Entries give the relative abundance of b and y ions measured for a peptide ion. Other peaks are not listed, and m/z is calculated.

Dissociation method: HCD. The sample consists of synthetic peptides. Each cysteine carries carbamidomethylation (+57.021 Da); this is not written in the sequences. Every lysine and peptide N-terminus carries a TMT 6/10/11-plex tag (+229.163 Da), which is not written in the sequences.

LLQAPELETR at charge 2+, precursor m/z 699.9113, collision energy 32
276.167   100% = y_2
655.434   75% = b_4
343.254   72% = b_1
1056.568   62% = y_9
584.397   59% = b_3
881.529   46% = b_6
456.338   44% = b_2
1123.656   41% = b_8
943.484   36% = y_8
744.389   35% = y_6
518.293   33% = y_4
815.426   30% = y_7
994.613   16% = b_7
1224.704   10% = b_9
405.209   4% = y_3
647.336   1% = y_5
752.487   1% = b_5

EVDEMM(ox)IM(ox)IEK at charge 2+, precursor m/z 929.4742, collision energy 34
573.308   100% = b_3
376.276   75% = y_1
359.213   66% = b_1
505.318   42% = y_2
702.351   40% = b_4
833.391   35% = b_5
458.281   34% = b_2
618.402   25% = y_3
980.427   13% = b_6
765.438   9% = y_4
1093.511   8% = b_7
878.522   7% = y_5
1156.598   2% = y_7
1285.640   2% = y_8
1353.630   2% = b_9
1025.557   1% = y_6
1240.546   1% = b_8

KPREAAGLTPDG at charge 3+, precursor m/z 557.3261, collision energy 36
288.119   100% = y_3
641.406   72% = b_8^2
691.930   69% = b_9^2
584.864   43% = b_7^2
389.167   7% = y_4
191.066   6% = y_2
587.428   5% = b_1
556.353   4% = b_6^2
485.316   3% = b_4^2
294.218   2% = b_1^2
420.795   2% = b_3^2
520.834   2% = b_5^2
1168.720   2% = b_7
1281.804   2% = b_8

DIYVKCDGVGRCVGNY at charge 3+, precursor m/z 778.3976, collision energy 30
676.868   100% = b_7^2
981.457   37% = y_9
345.197   22% = b_1
994.998   14% = y_15^2
754.913   13% = b_9^2
539.339   12% = b_5^2
621.345   9% = b_3
938.456   7% = y_14^2
458.281   6% = b_2
705.379   5% = b_8^2
720.413   5% = b_4
807.390   5% = y_12^2
182.081   4% = y_1
619.354   4% = b_6^2
825.367   4% = y_7
856.924   4% = y_13^2
296.124   3% = y_2
783.424   3% = b_10^2
861.474   3% = b_11^2
1096.484   2% = y_10

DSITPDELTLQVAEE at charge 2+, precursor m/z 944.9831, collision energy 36
646.361   100% = b_4
987.483   47% = b_7
858.441   29% = b_6
545.313   27% = b_3
1100.567   15% = b_8
1201.615   11% = b_9
432.229   8% = b_2
345.197   6% = b_1
148.060   4% = y_1
277.103   4% = y_2
1314.699   4% = b_10
348.140   3% = y_3
447.209   2% = y_4
1442.758   2% = b_11
575.267   1% = y_5

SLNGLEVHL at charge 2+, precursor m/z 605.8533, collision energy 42
843.477   100% = b_6
601.351   59% = b_4
269.161   53% = y_2
714.435   50% = b_5
544.329   16% = b_3
317.202   15% = b_1
942.546   15% = b_7
430.286   14% = b_2
368.229   4% = y_3